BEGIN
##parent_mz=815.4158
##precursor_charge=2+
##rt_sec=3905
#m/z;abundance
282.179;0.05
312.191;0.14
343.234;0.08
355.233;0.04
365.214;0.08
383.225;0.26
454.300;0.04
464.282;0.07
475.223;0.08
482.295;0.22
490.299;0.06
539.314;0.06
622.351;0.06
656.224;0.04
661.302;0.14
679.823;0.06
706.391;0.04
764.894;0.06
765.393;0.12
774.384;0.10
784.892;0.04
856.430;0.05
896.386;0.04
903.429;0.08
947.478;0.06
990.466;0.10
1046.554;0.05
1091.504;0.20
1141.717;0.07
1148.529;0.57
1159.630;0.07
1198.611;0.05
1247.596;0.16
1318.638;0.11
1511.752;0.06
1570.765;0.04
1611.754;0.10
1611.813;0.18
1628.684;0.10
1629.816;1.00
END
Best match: TPLAVGTSELWGENR, confident
Mods: none
Molecular formula: C71H112N20O24
Monoisotopic mass: 1628.8158 Da
Precursor error: +0.7 ppm
Share of listed intensity explained: 76%
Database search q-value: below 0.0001
Protein match: Zona pellucida protein AX 4 isoform X1 (zpax4, A0A6P6PNG0)
Residues: 582-596
Observed mass: 1628.817 Da
Fragment ions: 1629.816 -> parent+, 1148.529 -> y10+, 383.225 -> b4+, 482.295 -> b5+, 1091.504 -> y9+, 1247.596 -> y11+, 312.191 -> b3+, 661.302 -> y5+, 1318.638 -> y12+, 774.384 -> y6+, 990.466 -> y8+, 365.214 -> b4-H2O+, 903.429 -> y7+, 475.223 -> y4+, 464.282 -> b5-H2O+, 1511.752 -> y14-NH3+, 539.314 -> b6+, 622.351 -> b7-H2O+, 764.894 -> y14++, 856.430 -> b9+, 282.179 -> int. PLA, 454.300 -> a5+, 355.233 -> a4+
Probably co-isolated: AIASQIVEEQAFPVK (2+), giving 343.234 -> y3+, 490.299 -> y4+, 947.478 -> y8+, 1159.630 -> y10+

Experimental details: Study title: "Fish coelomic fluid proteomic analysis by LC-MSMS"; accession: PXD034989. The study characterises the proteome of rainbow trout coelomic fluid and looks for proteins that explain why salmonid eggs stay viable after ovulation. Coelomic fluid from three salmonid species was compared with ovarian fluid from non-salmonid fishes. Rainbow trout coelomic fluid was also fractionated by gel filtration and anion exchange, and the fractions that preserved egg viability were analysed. The digestion used trypsin. The experiment used timsTOF Pro as its mass spectrometer.